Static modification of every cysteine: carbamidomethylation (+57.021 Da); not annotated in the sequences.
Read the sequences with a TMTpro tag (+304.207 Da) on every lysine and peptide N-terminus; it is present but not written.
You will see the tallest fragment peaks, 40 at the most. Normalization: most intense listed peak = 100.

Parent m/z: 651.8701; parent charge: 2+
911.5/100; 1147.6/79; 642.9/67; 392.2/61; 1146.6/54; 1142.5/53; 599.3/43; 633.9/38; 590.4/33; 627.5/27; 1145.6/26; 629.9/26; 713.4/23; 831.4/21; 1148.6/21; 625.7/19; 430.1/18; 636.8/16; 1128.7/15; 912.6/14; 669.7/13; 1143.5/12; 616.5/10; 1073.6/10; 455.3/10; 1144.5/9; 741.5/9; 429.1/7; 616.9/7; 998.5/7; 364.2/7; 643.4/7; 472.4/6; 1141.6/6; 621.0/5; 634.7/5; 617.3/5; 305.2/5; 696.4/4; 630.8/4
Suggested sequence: SPTPGSPSLR
ID confidence: near certain
PTMs: only the fixed ones | Formula: C50[13C]7H96N14[15N]2O18 | Protein match: Puitative transferase (KY5_6934, A0A291QK49) | Position in protein: 218-227
Peak labels:
ion	m/z
y4	472.4
y6	616.5
y7	713.4
y9	911.5
b1	392.2
b3	590.4
b6	831.4
b9	1128.7
y4-NH3	455.3
y6-NH3	599.3
y7-NH3	696.4
b8-NH3	998.5
a1	364.2
precursor-H2O(2+)	642.9
y9 13C	912.6

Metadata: Sample origin: Streptomyces formicae. Sample details: material: whole-cell biomass; medium: SFM agar; time: 5 days growth. The sample was digested using trypsin. Fragmentation by CID; spectra measured on Orbitrap Eclipse. Fragment m/z values are accurate only to about 0.5.